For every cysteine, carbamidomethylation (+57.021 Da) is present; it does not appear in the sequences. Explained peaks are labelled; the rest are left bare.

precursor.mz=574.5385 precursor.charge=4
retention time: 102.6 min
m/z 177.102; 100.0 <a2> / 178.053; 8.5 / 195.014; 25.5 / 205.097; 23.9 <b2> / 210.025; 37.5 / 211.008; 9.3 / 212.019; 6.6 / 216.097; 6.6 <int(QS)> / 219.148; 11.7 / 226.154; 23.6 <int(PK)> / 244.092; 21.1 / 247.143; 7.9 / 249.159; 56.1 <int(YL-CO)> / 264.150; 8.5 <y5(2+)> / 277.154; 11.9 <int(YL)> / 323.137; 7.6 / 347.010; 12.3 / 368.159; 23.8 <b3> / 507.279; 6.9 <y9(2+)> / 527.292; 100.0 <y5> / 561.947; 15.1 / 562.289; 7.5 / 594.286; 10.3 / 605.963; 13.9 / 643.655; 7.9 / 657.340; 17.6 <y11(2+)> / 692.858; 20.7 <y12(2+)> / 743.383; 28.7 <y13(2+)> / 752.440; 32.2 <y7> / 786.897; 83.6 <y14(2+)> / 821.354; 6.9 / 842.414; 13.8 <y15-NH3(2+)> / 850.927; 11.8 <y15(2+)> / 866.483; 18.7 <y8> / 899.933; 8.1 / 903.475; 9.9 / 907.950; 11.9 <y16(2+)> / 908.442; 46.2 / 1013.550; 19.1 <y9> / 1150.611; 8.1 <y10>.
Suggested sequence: GFYLNQSTAYHFNPKPASPR
Conf.: very high
Lower-ranked matches: none
Modified residues: none; Formula: C106H151N29O29; Error: +0.7 ppm; Observed mass: 2294.125 Da; Order not fixed by the main ion series: G1-F2, P14-K15, P16-R20

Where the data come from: The study covers Homo sapiens and Mus musculus. Enzyme used for proteolysis: trypsin. The instrument used was Q Exactive.